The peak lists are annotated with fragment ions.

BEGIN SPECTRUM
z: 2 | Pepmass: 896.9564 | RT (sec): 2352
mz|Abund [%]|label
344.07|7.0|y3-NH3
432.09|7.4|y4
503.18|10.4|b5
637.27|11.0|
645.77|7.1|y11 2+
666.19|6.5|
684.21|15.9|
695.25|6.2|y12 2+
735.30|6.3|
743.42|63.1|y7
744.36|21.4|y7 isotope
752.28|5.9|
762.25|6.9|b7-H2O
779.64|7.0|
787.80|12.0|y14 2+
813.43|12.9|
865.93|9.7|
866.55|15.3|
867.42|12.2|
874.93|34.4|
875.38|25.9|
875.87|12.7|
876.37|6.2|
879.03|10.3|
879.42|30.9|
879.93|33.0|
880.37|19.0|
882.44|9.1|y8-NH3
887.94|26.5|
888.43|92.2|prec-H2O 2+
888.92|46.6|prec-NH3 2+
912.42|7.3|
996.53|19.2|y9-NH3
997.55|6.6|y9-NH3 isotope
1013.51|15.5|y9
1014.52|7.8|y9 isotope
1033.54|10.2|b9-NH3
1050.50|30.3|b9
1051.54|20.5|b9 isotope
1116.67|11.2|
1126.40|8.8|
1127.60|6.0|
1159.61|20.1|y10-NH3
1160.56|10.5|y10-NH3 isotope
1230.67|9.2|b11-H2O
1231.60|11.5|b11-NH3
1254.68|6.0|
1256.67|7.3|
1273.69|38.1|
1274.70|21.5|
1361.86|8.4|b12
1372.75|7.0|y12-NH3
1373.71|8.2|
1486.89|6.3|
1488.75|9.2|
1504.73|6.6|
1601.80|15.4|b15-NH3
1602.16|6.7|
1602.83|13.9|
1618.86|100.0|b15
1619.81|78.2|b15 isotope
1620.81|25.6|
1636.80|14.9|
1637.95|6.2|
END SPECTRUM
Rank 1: AFANVNYNRPTIAADR, 99%
PTMs: none | Chemical formula: C78H121N25O24 | Error: -1.9 ppm | Matched intensity: 57% | Backbone bonds with an ion: 7 of 15 | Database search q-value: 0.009

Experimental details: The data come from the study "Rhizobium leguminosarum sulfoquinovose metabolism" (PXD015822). Organism: Rhizobium cf. leguminosarum. The sample: material: whole cell lysate; treatment: sulfoquinovose. Proteolysis: trypsin. The mass spectrometer used was LTQ Orbitrap Elite, with CID as the fragmentation method. Fragment tolerance: 0.5 m/z.